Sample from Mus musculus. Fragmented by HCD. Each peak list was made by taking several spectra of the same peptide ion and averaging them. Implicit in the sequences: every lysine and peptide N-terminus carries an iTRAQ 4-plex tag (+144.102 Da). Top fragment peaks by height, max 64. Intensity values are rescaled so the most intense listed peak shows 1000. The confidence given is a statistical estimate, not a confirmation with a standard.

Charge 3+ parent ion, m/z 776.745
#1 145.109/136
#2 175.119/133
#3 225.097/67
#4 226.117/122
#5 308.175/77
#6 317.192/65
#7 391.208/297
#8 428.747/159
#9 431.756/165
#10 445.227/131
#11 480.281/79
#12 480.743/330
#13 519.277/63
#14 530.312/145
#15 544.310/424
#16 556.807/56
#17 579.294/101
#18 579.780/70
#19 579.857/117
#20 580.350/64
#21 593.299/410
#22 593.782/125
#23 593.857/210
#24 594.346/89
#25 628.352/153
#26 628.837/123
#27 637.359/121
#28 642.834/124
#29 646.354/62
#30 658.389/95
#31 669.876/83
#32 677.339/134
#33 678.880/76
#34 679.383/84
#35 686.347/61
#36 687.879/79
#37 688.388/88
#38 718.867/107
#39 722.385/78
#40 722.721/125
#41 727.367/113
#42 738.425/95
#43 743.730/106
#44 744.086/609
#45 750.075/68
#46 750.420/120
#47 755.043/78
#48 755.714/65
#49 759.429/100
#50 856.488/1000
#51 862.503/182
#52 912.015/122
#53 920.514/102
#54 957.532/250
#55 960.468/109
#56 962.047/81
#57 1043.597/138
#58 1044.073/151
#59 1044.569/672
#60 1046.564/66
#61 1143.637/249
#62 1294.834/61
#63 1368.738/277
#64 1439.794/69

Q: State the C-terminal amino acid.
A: R = arginine.

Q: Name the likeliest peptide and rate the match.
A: YT[Phospho]QKAPQVSTPTLVEAAR
Confidence: very high

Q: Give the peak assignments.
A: 145.109: tag ion | 175.119: y1 | 226.117: internal-PQ | 308.175: b1 | 317.192: y3 | 391.208: b2-H3PO4 | 428.747: y8(2+) | 431.756: b5-H3PO4(2+) | 445.227: b4(2+) | 480.281: b6-H3PO4(2+) | 480.743: b5(2+) | 519.277: b3-H3PO4 | 544.310: b7-H3PO4(2+) | 593.299: b7(2+) | 593.857: b8-H3PO4(2+) | 637.359: b9-H3PO4(2+) | 642.834: b8(2+) | 658.389: y6 | 677.339: b9-H2O(2+) | 686.347: b9(2+) | 687.879: b10-H3PO4(2+) | 688.388: b10-H3PO4(2+) isotope | 744.086: precursor-H3PO4(3+) | 759.429: y7 | 856.488: y8 | 862.503: b5-H3PO4 | 912.015: y16-NH3(2+) | 920.514: y16(2+) | 957.532: y9 | 960.468: b5 | 962.047: y17-H3PO4(2+) | 1044.569: y10 | 1143.637: y11 | 1368.738: y13 | 1439.794: y14